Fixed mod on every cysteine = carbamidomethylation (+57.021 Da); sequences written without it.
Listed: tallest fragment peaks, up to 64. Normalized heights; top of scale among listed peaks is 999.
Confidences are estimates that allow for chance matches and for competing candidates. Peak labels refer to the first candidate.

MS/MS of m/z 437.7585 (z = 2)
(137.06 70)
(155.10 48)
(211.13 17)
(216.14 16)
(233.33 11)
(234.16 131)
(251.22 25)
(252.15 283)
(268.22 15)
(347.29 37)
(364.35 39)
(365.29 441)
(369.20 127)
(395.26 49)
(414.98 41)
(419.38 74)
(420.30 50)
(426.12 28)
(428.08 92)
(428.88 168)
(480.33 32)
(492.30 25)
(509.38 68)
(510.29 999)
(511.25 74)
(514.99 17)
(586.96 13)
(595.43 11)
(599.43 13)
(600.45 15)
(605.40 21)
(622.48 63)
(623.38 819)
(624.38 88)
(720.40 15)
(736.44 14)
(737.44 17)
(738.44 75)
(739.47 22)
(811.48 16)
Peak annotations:
155.10 y1 +K(+8.01)
252.15 y2 +P
365.29 y3 +I
480.33 y4 +D
395.26 b3 +R(+10.01)VE
510.29 b4 +D
623.38 b5 +I
720.40 b6 +P
137.06 y1-H2O
234.16 y2-H2O
347.29 y3-H2O
492.30 b4-H2O
605.40 b5-H2O
428.88 precursor-H2O++
511.25 b4 M+1
624.38 b5 M+1
Potential peptides:
#1 R(+10.01)VEDIPK(+8.01) (near certain)
Mods: a heavy SILAC label on R1 and a heavy SILAC label on K7; Elemental formula: C25[13C]12H65N5[15N]6O12; Calculated monoisotopic mass: 873.5039 Da; Precursor error: -1.6 ppm; Cleavages seen: 4 of 6; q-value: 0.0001; Species: Staphylococcus aureus; Neutral mass: 873.502 Da; Residues whose order the peaks leave open: R1-E3

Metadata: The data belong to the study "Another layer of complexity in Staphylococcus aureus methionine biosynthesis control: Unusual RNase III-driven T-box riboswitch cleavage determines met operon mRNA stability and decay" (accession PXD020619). The origin of the sample is Staphylococcus aureus subsp. aureus str. Newman. Recorded for this sample: strain: Newman; material: cells; medium: chemically defined medium without methionine; treatment: methionine addition after methionine deprivation; dose: 10 mM methionine. enzyme=trypsin. Fragments were measured at unit resolution, so match them within 0.5 m/z.